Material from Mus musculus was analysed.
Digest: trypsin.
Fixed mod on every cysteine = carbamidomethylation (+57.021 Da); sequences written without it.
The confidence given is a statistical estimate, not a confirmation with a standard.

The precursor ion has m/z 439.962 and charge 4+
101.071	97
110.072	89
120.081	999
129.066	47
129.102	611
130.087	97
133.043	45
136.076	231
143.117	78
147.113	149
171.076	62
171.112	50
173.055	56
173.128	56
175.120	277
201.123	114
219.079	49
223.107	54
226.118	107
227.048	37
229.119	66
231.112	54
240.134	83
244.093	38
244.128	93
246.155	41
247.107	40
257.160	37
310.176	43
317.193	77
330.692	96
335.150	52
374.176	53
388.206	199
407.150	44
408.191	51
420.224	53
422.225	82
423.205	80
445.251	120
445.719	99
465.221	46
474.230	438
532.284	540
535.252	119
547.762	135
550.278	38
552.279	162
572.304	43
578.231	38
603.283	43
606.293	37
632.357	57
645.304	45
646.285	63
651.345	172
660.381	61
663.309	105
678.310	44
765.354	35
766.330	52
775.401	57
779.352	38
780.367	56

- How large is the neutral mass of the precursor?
  (m/z − 1.00728) × 4 = 1755.819 Da.

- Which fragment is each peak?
  Q immonium = 101.071, b2-H2O²⁺ = 120.081, Y immonium = 136.076, internal GD = 173.055, y1 = 175.120, b2-NH3 = 240.134, internal DQ = 244.093, internal DK = 244.128, y2 = 246.155, b2 = 257.160, y3 = 317.193, y6²⁺ = 330.692, y7²⁺ = 388.206, y11³⁺ = 408.191, b3 = 420.224, y4 = 445.251, y8²⁺ = 445.719, y9-H2O²⁺ = 465.221, y9²⁺ = 474.230, y5 = 532.284, b4 = 535.252, y10²⁺ = 547.762, y11-NH3²⁺ = 603.283, b5-H2O = 645.304, b5-NH3 = 646.285, y6 = 660.381, b5 = 663.309, y7 = 775.401

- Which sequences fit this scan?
  KQYDQFGDDKSQAAR - 99%